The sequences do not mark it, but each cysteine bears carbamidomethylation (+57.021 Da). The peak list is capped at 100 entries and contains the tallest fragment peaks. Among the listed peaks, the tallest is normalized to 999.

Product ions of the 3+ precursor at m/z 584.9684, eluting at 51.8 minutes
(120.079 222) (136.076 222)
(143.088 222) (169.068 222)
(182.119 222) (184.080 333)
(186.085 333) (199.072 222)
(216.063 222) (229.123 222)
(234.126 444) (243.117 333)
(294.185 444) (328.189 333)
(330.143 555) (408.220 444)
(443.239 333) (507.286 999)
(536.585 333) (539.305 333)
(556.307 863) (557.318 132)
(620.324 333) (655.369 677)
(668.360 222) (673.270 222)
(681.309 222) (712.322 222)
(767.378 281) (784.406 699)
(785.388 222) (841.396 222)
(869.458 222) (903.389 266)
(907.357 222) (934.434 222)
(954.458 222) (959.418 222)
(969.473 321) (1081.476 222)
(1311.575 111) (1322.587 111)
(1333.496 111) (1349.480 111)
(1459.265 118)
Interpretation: LSNQLVEGQNYVNFK
Match probability: 0.90
Calculated mass: 1751.8842 Da
Mass error: -0.5 ppm
Order not fixed by the main ion series: L1-L5, G8-Y11, F14-K15
Marked peaks:
| m/z | ion |
|---|---|
| 120.079 | F immonium |
| 136.076 | Y immonium |
| 294.185 | y2 |
| 408.220 | y3 |
| 507.286 | y4 |
| 556.307 | b5 |
| 655.369 | b6 |
| 767.378 | y6-NH3 |
| 784.406 | b7 |
| 969.473 | y8 |
| 1081.476 | y9-NH3 |

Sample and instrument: Sample conditions: organism: Hordeum vulgare; strain: Golden Promise; material: embryo; extract: phosphopeptide enrichment (HAMMOC, titania). The protease used was trypsin. Spectrometer: TripleTOF 5600.